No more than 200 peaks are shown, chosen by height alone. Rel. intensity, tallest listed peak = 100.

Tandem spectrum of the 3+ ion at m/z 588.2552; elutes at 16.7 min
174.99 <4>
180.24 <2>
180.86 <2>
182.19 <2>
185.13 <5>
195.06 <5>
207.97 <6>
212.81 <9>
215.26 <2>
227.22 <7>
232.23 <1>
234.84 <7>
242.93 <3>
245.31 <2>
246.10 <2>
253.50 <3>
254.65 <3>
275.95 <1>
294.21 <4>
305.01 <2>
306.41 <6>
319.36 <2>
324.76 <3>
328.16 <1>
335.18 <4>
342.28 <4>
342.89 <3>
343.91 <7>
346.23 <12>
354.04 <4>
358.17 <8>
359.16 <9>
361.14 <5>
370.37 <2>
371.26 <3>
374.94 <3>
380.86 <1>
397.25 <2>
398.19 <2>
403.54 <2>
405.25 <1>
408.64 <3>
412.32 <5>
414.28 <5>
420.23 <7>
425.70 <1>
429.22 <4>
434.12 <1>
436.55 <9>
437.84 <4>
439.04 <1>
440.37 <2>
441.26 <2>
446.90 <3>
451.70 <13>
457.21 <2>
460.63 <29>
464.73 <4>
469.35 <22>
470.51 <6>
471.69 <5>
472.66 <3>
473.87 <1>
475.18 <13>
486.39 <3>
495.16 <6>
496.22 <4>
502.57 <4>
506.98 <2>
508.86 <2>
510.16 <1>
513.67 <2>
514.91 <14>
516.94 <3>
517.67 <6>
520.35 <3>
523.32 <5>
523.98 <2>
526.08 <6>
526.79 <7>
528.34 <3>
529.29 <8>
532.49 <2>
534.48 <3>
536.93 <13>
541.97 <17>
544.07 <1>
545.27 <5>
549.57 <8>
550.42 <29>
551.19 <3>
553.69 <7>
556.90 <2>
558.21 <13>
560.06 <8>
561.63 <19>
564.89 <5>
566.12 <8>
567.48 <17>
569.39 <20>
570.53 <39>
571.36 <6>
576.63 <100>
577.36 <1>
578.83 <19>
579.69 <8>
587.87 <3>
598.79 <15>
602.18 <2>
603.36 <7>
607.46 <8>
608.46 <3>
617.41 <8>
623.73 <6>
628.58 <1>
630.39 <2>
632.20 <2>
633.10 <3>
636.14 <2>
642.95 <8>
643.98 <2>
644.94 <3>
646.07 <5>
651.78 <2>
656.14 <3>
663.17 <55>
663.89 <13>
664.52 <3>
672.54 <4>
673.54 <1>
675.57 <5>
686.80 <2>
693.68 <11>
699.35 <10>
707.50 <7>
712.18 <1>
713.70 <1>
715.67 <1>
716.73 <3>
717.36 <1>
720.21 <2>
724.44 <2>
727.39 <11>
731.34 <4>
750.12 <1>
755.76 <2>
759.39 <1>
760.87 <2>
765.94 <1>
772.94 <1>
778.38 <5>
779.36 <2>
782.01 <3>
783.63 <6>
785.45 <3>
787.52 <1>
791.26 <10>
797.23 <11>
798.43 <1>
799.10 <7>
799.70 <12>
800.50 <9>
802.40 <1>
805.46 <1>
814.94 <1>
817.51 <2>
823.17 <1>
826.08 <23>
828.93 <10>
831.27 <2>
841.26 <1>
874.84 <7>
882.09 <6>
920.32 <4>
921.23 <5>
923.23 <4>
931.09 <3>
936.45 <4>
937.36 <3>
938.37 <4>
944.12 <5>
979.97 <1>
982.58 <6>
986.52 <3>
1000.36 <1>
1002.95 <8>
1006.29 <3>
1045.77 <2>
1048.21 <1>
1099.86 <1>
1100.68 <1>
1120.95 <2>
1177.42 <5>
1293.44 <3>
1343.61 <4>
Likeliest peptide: YC[Carbamidomethyl]HFGTGNYNETTAK
Confidence: very likely, 90%
Chemical formula: C76H107N21O26S
Theoretical neutral mass: 1761.7417 Da
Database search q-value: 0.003
Protein match: Polyphosphate kinase (ppk, B2UQN5)
Location: 444-458
Explained peaks:
- y4, 420.23
- b8-NH3++ or b8-H2O++, 460.63
- b8++, 469.35
- y11-H2O++, 569.39
- b10-H2O++, 598.79
- y6, 663.17
- b11, 1343.61

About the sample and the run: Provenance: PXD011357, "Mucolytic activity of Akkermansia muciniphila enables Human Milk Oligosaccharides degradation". The sample under study is from Akkermansia muciniphila ATCC BAA-835. The sample: strain: Muc T (ATCC BAA-835); material: cells; genotype: wild type; medium: basal medium with 0.5% purified mucin; time: 15 h. Cleavage enzyme: trypsin. Fragmentation: CID; instrument: LTQ Orbitrap. Fragment masses are of low resolution, good to about 0.5 m/z.